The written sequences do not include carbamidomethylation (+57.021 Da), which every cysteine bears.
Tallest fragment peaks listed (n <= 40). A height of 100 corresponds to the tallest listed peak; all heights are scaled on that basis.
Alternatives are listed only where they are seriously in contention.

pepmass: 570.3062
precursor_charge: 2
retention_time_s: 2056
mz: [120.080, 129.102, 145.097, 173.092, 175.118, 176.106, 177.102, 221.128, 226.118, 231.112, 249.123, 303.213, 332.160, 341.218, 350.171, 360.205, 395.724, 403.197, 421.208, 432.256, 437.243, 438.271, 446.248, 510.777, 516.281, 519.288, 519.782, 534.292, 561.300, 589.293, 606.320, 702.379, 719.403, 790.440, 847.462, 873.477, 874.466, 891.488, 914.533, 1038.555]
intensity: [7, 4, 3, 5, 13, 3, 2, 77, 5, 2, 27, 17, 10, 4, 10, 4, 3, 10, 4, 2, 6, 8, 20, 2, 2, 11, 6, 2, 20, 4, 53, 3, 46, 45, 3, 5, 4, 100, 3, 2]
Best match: TFTALSSEKR
Match confidence: secure
Alternative assignments: none in contention
Modified residues: none | Matched intensity: 94% | Bond coverage: 9 of 9 | Protein: Forkhead box protein K2 (FOXK2, Q01167) | Neutral mass: 1138.598 Da | Residues whose order the peaks leave open: none
Fragment matches: 891.488 y8, 221.128 a2, 606.320 y5, 719.403 y6, 790.440 y7, 249.123 b2, 446.248 y8^2, 561.300 prec-18^2, 303.213 y2, 175.118 y1, 519.288 y4, 403.197 b4-18, 332.160 b3-18, 350.171 b3, 120.080 imm F, 437.243 y8-18^2, 519.782 y9^2, 873.477 y8-18, 173.092 int. TA, 360.205 y6^2, 874.466 y8-17, 421.208 b4, 589.293 y5-17, 145.097 int. TA-28, 702.379 y6-17, 395.724 y7^2, 231.112 b2-18, 516.281 b5-18, 510.777 y9-18^2, 534.292 b5, 1038.555 y9, 432.256 y3

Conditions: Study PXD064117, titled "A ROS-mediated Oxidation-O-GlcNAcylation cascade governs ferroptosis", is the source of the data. organism=Homo sapiens. Experimental condition: material: immunoprecipitated FOXK2 protein; extract: FOXK2 immunoprecipitation, S-Trap digest. The protease here was trypsin. The instrument was Orbitrap Fusion Lumos, and the fragmentation method was HCD.